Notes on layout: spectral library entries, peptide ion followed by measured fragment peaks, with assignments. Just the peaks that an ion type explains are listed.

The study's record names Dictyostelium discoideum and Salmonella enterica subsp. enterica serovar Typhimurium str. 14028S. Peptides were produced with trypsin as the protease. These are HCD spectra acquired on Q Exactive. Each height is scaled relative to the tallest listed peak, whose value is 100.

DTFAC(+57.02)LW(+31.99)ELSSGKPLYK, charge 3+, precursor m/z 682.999
* 102.055:6 imm. E
* 120.080:100 imm. F
* 129.102:34 y1-18
* 130.086:9 y1-17
* 133.042:9 imm. C(cam)
* 136.075:19 imm. Y
* 147.112:23 y1
* 159.092:7 imm. W
* 189.086:33 a2
* 199.070:9 b2-18
* 201.123:27 int. LS
* 211.144:5 int. PL
* 217.081:23 b2
* 226.152:4 int. KP
* 232.075:10 int. AC(+57.02)
* 246.127:9 int. C(+57.02)L-28
* 274.122:5 int. C(+57.02)L
* 310.175:5 y2
* 346.138:24 b3-18
* 364.150:5 b3
* 379.139:6 int. FAC(+57.02)
* 520.311:30 y4
* 726.884:9 y12^2+
* 806.902:8 y13^2+
* 842.412:10 y14^2+
* 842.918:16 y14^2+ M+1
* 879.484:10 y8
* 992.566:21 y9
* 1121.610:6 y10
* 1339.679:8 y11
Certainty: 90%